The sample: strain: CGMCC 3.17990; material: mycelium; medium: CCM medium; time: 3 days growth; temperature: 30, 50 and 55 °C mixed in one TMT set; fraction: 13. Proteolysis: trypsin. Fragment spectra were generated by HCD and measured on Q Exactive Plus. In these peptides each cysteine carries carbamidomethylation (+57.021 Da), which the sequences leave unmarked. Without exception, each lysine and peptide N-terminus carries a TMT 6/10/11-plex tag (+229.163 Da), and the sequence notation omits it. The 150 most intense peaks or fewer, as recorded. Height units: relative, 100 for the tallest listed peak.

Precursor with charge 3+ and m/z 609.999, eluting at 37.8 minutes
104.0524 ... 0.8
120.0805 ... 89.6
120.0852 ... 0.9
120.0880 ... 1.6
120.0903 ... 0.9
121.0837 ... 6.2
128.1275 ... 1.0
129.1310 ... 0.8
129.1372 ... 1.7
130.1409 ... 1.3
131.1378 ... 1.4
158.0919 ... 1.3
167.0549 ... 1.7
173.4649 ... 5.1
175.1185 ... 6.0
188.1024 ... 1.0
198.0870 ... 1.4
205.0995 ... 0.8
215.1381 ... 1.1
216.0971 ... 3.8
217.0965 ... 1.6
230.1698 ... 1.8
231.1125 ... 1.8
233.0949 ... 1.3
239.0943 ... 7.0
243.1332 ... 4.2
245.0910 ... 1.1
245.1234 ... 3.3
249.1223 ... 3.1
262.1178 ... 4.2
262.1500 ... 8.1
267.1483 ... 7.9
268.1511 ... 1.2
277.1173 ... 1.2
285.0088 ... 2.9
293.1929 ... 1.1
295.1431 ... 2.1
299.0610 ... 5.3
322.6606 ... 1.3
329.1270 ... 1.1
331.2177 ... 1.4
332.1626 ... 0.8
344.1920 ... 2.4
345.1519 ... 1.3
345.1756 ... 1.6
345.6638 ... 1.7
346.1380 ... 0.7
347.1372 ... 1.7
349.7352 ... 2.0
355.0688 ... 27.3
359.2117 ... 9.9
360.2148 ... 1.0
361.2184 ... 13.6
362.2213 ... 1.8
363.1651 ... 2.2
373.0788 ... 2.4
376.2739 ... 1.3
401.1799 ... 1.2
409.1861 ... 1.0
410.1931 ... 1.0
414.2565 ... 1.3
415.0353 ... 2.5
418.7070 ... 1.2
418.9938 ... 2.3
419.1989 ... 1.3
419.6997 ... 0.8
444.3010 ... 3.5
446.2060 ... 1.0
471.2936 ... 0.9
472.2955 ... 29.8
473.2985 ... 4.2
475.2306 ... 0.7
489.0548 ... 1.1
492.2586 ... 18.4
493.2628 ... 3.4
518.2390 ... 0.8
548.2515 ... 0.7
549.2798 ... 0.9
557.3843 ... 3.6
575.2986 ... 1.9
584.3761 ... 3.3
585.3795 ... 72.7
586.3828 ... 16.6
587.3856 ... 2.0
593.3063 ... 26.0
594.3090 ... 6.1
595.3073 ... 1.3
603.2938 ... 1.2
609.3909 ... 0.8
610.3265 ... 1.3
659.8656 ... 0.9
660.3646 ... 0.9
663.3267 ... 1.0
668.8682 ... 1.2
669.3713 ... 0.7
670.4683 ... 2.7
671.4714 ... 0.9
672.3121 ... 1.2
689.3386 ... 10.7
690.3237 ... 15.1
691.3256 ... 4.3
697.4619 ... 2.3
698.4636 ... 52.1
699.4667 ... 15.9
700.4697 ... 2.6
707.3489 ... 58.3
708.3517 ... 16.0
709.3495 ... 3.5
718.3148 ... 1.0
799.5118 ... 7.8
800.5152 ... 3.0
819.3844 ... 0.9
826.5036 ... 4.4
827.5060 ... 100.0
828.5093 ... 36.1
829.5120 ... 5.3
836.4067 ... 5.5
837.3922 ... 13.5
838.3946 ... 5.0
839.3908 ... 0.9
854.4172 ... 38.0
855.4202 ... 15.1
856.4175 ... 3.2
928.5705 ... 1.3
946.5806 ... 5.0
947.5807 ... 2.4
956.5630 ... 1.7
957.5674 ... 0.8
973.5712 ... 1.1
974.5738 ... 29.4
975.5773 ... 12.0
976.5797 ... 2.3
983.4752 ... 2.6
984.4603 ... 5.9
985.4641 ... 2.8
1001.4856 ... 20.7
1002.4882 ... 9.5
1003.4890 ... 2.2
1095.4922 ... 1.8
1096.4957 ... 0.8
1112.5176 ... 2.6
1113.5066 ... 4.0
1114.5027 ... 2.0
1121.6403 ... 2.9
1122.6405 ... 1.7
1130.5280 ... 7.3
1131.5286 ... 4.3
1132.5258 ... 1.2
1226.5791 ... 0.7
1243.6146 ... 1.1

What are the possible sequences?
{"EILLEFFNTMVSR": "99%"}

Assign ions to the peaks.
y1 175.1185 | y2 262.1500 | y3 361.2184 | y4 492.2586 | y5 593.3063 | y6 707.3489 | y7 854.4172 | y8 1001.4856 | y9 1130.5280 | y10 1243.6146 | b1 359.2117 | b2 472.2955 | b3 585.3795 | b4 698.4636 | b5 827.5060 | b6 974.5738 | b7 1121.6403 | y1-NH3 158.0919 | y2-NH3 245.1234 | y3-NH3 344.1920 | y4-NH3 475.2306 | y5-H2O 575.2986 | y6-H2O 689.3386 | y6-NH3 690.3237 | y6-H2O²⁺ 345.1756 | y6-NH3²⁺ 345.6638 | y7-H2O 836.4067 | y7-NH3 837.3922 | y7-H2O²⁺ 418.7070 | y7-NH3²⁺ 419.1989 | y8-H2O 983.4752 | y8-NH3 984.4603 | y9-H2O 1112.5176 | y9-NH3 1113.5066 | y10-NH3 1226.5791 | b6-H2O 956.5630 | a1 331.2177 | a2 444.3010 | a3 557.3843 | a4 670.4683 | a5 799.5118 | a6 946.5806 | int. NT-CO 188.1024 | int. NT-H2O 198.0870 | int. TM-CO 205.0995 | int. LE-CO 215.1381 | int. NT 216.0971 | int. TM 233.0949 | int. LE 243.1332 | int. EF-CO 249.1223 | int. FN 262.1178 | int. FF-CO 267.1483 | int. EF 277.1173 | int. FF 295.1431 | int. NTM-H2O 329.1270 | int. TMV 332.1626 | int. FNT-H2O 345.1519 | int. NTM 347.1372 | int. FNT 363.1651 | int. FFN 409.1861 | int. NTMV 446.2060 | imm. M 104.0524 | imm. F 120.0805 | cleaved tag 230.1698 | tag reporter 128.1275 | tag reporter 129.1310 | tag reporter 129.1372 | tag reporter 130.1409 | tag reporter 131.1378 | int. FF-CO M+1 268.1511 | b1 M+1 360.2148 | y3 M+1 362.2213 | y7-NH3²⁺ M+1 419.6997 | b2 M+1 473.2985 | y4 M+1 493.2628 | b3 M+1 586.3828 | b3 M+2 587.3856 | y5 M+1 594.3090 | y5 M+2 595.3073 | a4 M+1 671.4714 | y6-NH3 M+1 691.3256 | b4 M+1 699.4667 | b4 M+2 700.4697 | y6 M+1 708.3517 | y6 M+2 709.3495 | a5 M+1 800.5152 | b5 M+1 828.5093 | b5 M+2 829.5120 | y7-NH3 M+1 838.3946 | y7-NH3 M+2 839.3908 | y7 M+1 855.4202 | y7 M+2 856.4175 | a6 M+1 947.5807 | b6-H2O M+1 957.5674 | b6 M+1 975.5773 | b6 M+2 976.5797 | y8-NH3 M+1 985.4641 | y8 M+1 1002.4882 | y8 M+2 1003.4890 | y9-NH3 M+1 1114.5027 | b7 M+1 1122.6405 | y9 M+1 1131.5286 | y9 M+2 1132.5258